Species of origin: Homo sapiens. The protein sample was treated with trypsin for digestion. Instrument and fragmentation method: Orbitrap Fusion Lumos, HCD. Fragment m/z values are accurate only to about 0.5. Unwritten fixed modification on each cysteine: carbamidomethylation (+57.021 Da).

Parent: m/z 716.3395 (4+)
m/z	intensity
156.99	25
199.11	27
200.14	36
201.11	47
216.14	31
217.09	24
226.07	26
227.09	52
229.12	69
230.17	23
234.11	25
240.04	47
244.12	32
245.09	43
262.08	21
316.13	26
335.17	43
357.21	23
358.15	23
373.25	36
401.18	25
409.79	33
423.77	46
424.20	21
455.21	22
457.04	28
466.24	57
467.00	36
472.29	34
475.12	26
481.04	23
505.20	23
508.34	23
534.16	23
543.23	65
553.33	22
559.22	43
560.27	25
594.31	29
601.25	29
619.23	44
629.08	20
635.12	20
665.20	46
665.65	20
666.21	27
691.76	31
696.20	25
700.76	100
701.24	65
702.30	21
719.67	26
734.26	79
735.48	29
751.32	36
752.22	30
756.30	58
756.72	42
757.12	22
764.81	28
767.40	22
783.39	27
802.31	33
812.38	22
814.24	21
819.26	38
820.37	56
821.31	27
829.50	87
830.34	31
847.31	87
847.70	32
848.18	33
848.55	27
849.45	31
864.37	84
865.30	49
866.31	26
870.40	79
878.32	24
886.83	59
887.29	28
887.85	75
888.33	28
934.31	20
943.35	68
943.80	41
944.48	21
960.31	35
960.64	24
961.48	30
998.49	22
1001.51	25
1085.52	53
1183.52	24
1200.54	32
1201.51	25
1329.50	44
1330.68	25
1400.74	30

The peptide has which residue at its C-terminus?
It is lysine (K).

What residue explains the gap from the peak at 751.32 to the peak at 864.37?
The residue matching the gap of 113.05 is leucine or isoleucine (L/I), residue mass 113.08.

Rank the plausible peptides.
* QDTKYDLILDEQAEDSKSSHSHTSK - 0.99

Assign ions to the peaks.
  234.11 y2
  335.17 y3
  472.29 y4
  559.22 y5
  696.20 y6
  783.39 y7
  870.40 y8
  998.49 y9
  1085.52 y10
  1200.54 y11
  1329.50 y12
  665.65 y12++
  1400.74 y13
  700.76 y13++
  764.81 y14++
  829.50 y15++
  553.33 y15+++
  886.83 y16++
  943.35 y17++
  244.12 b2
  751.32 b6
  864.37 b7
  767.40 b13++
  1183.52 y11-NH3
  226.07 b2-H2O
  216.14 a2
  455.21 b4-H2O or y4-NH3
  865.30 b7 isotope
  1201.51 y11 isotope
  1330.68 y12 isotope